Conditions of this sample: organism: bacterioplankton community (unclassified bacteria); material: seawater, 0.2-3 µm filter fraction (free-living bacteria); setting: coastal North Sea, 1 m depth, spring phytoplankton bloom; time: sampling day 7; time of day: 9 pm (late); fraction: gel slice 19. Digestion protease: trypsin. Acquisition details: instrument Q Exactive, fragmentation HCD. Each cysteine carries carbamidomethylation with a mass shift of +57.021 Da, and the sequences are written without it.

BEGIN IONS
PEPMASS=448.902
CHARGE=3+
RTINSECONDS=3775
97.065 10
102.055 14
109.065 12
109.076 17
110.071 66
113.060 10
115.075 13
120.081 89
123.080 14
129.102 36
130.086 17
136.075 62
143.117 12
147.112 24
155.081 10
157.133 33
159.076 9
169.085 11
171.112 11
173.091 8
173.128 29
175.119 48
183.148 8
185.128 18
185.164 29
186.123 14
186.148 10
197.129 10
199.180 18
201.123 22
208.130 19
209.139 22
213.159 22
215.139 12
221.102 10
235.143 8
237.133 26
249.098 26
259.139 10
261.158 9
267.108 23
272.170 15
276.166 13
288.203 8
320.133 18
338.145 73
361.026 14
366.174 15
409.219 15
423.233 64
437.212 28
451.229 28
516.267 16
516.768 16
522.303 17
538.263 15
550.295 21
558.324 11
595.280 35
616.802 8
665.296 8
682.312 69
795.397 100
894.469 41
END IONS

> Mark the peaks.
175.119 y1+ +R; 276.166 y2+ +T; 423.233 y3+ +F; 538.263 y4+ +D; 595.280 y5+ +G; 682.312 y6+ +S; 795.397 y7+ +L; 894.469 y8+ +V; 516.267 y9++ +H; 185.128 b2+ +IA; 451.229 b4+ +EH; 550.295 b5+ +V; 259.139 y2-NH3+; 665.296 y6-NH3+; 157.133 a2+; 522.303 a5+; 173.128 int(LS-CO); 185.164 int(VL-CO); 201.123 int(LS); 209.139 int(HV-CO); 213.159 int(VL); 237.133 int(HV); 249.098 int(EH-H2O); 267.108 int(EH); 320.133 int(AEH-H2O); 338.145 int(AEH); 366.174 int(EHV); 437.212 int(AEHV); 102.055 imm(E); 110.071 imm(H); 120.081 imm(F); 516.768 y9++ iso1

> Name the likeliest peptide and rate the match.
#1 IAEHVLSGDFTR - 99%

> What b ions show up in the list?
b2, b4 and b5.

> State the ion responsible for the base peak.
What appears at m/z 795.397 is y7+, namely the last 7 residues (LSGDFTR), charge 1+.